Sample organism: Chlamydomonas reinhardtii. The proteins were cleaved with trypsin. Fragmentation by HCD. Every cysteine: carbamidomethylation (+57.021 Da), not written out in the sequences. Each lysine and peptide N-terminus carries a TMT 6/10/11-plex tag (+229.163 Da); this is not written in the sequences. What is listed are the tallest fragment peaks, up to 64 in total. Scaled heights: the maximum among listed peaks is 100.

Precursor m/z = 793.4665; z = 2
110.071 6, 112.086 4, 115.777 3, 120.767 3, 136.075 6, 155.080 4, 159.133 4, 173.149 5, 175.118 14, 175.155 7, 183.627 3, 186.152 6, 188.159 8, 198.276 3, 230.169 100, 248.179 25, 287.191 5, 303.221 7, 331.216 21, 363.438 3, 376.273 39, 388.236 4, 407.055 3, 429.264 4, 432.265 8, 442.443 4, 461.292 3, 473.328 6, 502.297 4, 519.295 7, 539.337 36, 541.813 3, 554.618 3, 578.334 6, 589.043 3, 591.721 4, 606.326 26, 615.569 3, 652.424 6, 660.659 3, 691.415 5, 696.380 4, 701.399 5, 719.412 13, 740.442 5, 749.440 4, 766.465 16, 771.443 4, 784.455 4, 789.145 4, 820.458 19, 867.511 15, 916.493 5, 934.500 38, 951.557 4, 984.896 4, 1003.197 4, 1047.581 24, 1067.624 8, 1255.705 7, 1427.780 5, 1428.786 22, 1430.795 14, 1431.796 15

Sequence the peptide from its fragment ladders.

The precursor has m/z 793.4665 and charge 2+, which gives a neutral mass of 1584.918 Da.

y series read C-terminus first; origin at water plus a proton (19.018):
y1 376.273: +357.255 = K(+229.16)
y2 539.337: +163.064 = Y
y3 652.424: +113.087 = L/I
y4 766.465: +114.041 = N
y5 867.511: +101.046 = T
y7 1067.624: +200.113 = perhaps L/I + S, or T + V (order unknown)
y9 1255.705: +188.081 = perhaps G + M, or S + T (order unknown)
MH+ exceeds the last y ion by 330.22, corresponding to T with the terminal +229.16

b series, read from the N-terminus, starting from a proton (1.007):
b1 331.216: +330.209 = T with the terminal +229.16
b2 432.265: +101.049 = T
b3 519.295: +87.030 = S
b4 606.326: +87.031 = S
b5 719.412: +113.086 = L/I
b6 820.458: +101.046 = T
b7 934.500: +114.042 = N
b8 1047.581: +113.081 = L/I
The last b ion falls 520.33 short of MH+ minus water, which corresponds to perhaps K(+229.16) + Y (order unknown)

The spectrum matches TTSSLTNIYK, whose calculated mass is 1584.913 Da. These steps cannot tell L from I.

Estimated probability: 0.99
Annotated peaks: 230.17 (whole tag), 376.27 (y1), 934.50 (b7), 539.34 (y2), 606.33 (b4), 1047.58 (b8), 331.22 (b1), 820.46 (b6), 766.47 (y4), 867.51 (y5), 719.41 (b5), 1067.62 (y7), 432.27 (b2), 1255.71 (y9), 303.22 (a1), 519.30 (b3), 136.08 (Imm-Y), 578.33 (a4), 652.42 (y3), 691.42 (a5), 916.49 (b7-H2O), 701.40 (b5-H2O), 784.46 (parent-H2O++), 749.44 (y4-NH3)